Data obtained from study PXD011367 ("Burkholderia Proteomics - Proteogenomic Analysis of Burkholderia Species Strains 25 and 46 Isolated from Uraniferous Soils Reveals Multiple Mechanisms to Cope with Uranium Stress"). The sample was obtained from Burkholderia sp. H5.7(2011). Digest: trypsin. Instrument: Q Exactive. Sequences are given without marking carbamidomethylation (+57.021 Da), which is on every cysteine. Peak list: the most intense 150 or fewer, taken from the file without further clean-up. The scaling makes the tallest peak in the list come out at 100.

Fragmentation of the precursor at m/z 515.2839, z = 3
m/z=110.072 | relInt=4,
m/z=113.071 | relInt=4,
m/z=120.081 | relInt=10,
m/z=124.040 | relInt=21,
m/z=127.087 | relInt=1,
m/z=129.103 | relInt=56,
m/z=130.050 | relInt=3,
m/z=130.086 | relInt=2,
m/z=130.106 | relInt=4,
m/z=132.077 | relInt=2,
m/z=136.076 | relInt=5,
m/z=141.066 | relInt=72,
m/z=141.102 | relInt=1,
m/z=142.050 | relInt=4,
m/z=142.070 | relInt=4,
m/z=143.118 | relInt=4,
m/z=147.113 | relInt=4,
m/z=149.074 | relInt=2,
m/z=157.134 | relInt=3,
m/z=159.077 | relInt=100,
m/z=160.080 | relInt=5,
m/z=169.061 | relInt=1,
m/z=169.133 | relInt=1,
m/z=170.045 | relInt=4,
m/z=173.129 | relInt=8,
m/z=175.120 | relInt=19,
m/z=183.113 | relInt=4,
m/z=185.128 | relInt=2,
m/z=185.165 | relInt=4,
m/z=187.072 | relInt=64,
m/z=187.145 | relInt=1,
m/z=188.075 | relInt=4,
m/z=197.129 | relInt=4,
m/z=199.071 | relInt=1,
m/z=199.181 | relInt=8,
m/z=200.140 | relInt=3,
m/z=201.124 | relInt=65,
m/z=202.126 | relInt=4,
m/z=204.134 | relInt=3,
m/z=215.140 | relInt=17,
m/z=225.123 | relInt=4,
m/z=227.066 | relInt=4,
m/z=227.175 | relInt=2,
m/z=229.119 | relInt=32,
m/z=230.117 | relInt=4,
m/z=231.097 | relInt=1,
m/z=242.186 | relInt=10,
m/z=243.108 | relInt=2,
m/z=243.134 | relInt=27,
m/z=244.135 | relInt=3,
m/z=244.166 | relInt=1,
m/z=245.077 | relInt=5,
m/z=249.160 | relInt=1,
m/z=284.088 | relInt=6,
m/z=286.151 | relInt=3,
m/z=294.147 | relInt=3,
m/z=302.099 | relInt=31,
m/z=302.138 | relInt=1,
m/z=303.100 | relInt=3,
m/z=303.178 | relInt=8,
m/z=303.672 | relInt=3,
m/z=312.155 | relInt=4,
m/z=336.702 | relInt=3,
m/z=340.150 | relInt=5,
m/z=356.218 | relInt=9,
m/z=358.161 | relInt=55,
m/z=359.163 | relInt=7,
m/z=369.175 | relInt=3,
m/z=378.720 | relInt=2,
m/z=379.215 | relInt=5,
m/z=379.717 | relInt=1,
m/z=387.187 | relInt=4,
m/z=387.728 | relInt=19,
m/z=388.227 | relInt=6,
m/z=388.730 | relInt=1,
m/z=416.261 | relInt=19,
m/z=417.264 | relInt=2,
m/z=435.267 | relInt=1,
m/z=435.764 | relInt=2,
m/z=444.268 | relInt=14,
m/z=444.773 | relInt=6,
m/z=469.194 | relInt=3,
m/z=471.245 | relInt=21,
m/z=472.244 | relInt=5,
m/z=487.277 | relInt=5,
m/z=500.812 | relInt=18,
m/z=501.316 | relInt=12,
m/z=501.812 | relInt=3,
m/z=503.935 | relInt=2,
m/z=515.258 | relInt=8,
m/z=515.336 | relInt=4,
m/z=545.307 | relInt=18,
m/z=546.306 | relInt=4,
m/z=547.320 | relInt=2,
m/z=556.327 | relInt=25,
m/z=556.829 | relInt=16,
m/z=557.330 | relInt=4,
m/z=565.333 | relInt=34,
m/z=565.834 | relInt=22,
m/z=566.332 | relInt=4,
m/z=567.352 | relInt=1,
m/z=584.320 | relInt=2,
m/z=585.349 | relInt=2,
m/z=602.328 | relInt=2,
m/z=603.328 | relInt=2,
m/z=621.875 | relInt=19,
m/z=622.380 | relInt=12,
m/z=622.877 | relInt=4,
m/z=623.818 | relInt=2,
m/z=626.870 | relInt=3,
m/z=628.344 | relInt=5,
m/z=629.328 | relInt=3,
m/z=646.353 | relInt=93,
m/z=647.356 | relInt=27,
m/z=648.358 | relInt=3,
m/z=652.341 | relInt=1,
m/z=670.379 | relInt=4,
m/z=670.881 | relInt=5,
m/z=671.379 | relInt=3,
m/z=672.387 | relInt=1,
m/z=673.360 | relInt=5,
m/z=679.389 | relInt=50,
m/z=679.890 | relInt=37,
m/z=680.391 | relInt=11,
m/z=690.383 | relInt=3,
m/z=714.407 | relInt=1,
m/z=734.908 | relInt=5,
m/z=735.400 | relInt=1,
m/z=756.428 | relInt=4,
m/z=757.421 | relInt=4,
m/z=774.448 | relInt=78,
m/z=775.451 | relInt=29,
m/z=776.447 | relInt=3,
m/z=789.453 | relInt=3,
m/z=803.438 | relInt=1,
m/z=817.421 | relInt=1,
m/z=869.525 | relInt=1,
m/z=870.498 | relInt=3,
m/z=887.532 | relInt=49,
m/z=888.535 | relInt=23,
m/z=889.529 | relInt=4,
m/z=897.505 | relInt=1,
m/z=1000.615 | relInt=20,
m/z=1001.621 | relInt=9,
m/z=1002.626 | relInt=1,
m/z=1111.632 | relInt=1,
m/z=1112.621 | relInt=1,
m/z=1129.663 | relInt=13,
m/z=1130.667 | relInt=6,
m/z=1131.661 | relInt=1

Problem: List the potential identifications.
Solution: GEDIELLKTELQR
Conf.: almost certain

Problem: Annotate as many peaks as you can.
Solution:
  175.12 y1
  303.18 y2
  416.26 y3
  545.31 y4
  646.35 y5
  774.45 y6
  387.73 y6²⁺
  887.53 y7
  444.27 y7²⁺
  1000.62 y8
  500.81 y8²⁺
  1129.66 y9
  565.33 y9²⁺
  621.88 y10²⁺
  679.39 y11²⁺
  187.07 b2
  302.10 b3
  286.15 y2-NH3
  628.34 y5-H2O
  629.33 y5-NH3
  757.42 y6-NH3
  378.72 y6-H2O²⁺
  379.22 y6-NH3²⁺
  869.53 y7-H2O
  870.50 y7-NH3
  435.27 y7-H2O²⁺
  556.33 y9-H2O²⁺
  670.38 y11-H2O²⁺
  670.88 y11-NH3²⁺
  734.91 y12-H2O²⁺
  735.40 y12-NH3²⁺
  169.06 b2-H2O
  284.09 b3-H2O
  159.08 a2
  199.18 int. LL-CO
  201.12 int. DI-CO
  215.14 int. IE-CO
  225.12 int. IE-H2O
  227.07 int. ED-H2O
  227.18 int. LL
  229.12 int. DI
  231.10 int. TE
  242.19 int. LK
  243.13 int. IE
  245.08 int. ED
  340.15 int. EDI-H2O
  356.22 int. IEL
  358.16 int. EDI
  471.25 int. DIEL
  472.24 int. TELQ
  160.08 a2+i
  188.08 b2+i
  202.13 int. DI-CO+i
  244.14 int. IE+i
  303.10 b3+i
  359.16 int. EDI+i
  379.72 y6-NH3²⁺+i
  388.23 y6²⁺+i
  388.73 y6²⁺+2i
  417.26 y3+i
  444.77 y7²⁺+i
  501.32 y8²⁺+i
  546.31 y4+i
  556.83 y9-H2O²⁺+i
  557.33 y9-H2O²⁺+2i
  565.83 y9²⁺+i
  566.33 y9²⁺+2i
  622.38 y10²⁺+i
  622.88 y10²⁺+2i
  647.36 y5+i
  648.36 y5+2i
  671.38 y11-NH3²⁺+i
  679.89 y11²⁺+i
  680.39 y11²⁺+2i
  775.45 y6+i
  776.45 y6+2i
  888.54 y7+i
  1001.62 y8+i
  1002.63 y8+2i
  1130.67 y9+i
  1131.66 y9+2i

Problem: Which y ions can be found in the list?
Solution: y1, y2, y3, y4, y5, y6, y7, y8, y9, y10 and y11.

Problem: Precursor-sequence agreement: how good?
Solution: Referenced to the computed m/z of 515.2824, the error is +2.9 ppm.

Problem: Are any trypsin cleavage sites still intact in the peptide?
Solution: Yes: after K8 (1 in all).

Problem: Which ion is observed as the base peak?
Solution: That peak, m/z 159.077, is a2: the first 2 residues (GE), charge 1+, minus CO.